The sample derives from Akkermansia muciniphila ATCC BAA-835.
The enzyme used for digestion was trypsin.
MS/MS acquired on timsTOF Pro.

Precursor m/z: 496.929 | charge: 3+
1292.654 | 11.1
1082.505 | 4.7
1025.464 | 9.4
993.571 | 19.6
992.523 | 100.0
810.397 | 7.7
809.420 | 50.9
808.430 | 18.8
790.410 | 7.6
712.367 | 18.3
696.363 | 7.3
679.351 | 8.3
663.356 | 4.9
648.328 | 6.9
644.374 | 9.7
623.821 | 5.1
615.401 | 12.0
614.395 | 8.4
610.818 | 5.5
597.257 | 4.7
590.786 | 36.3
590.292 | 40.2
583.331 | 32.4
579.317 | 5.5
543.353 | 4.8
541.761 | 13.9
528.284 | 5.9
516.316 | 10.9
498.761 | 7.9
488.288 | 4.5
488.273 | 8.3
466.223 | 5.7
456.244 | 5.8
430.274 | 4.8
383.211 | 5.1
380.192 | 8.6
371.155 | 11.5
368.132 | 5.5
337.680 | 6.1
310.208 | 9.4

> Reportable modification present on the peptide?
No.

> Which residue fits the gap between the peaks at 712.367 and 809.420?
They sit 97.053 apart, and that matches proline (P) (residue mass 97.053).

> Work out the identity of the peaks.
  310.21 b3
  371.16 PGDT internal
  383.21 y3
  541.76 y10++
  579.32 b6
  583.33 y5
  590.29 y11++
  696.36 y13++
  712.37 y6
  809.42 y7
  1082.51 y10
  1292.65 y12

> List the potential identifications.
{"PVLPGDTPESLHAR": "very strong, 99%"}

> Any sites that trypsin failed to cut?
Zero missed sites.

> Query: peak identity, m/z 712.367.
That's y6 at m/z 712.367, in other words the last 6 residues (ESLHAR), charge 1+.